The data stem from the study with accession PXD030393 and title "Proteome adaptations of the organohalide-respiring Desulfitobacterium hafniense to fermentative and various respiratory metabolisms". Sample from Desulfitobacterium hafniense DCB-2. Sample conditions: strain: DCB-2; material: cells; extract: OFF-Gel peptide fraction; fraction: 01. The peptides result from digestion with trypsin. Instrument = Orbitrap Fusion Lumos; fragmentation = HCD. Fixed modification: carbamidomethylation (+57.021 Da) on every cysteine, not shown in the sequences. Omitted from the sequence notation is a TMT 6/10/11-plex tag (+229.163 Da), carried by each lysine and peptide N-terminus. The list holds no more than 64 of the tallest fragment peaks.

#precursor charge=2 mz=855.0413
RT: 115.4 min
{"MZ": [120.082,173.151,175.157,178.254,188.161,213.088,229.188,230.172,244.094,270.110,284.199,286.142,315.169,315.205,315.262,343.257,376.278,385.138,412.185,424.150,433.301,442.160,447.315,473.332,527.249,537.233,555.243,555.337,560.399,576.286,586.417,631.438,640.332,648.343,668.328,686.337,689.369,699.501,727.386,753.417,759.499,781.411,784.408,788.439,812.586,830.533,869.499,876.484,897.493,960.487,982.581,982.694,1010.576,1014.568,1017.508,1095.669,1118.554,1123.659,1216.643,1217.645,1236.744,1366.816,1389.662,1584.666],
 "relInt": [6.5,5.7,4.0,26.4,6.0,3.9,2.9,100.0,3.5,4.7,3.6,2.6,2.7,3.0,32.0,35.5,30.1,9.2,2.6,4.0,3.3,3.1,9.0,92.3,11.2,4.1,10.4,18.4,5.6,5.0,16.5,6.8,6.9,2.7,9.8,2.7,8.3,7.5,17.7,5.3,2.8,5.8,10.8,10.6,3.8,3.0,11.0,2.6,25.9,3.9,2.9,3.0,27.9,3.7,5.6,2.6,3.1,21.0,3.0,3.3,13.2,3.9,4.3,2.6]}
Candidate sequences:
#1 LPDGDGLLLLPK | fair, 65%
#2 LPDGDGLILLPK | speculative, 35%
Labelled peaks (first sequence): y1+ (376.278) | y2+ (473.332) | y3+ (586.417) | y4+ (699.501) | y5+ (812.586) | y7+ (982.694) | y11+ (1366.816) | b1+ (343.257) | b3+ (555.337) | b5+ (727.386) | b6+ (784.408) | b7+ (897.493) | b8+ (1010.576) | b9+ (1123.659) | b10+ (1236.744) | a1+ (315.262) | a7+ (869.499) | a8+ (982.581) | a9+ (1095.669) | internal PD (213.088) | internal PDG (270.110) | internal GLL (284.199) | internal DGL (286.142) | internal PDGD (385.138) | internal PDGDG (442.160) | internal PDGDGL (555.243) | tag ion (230.172)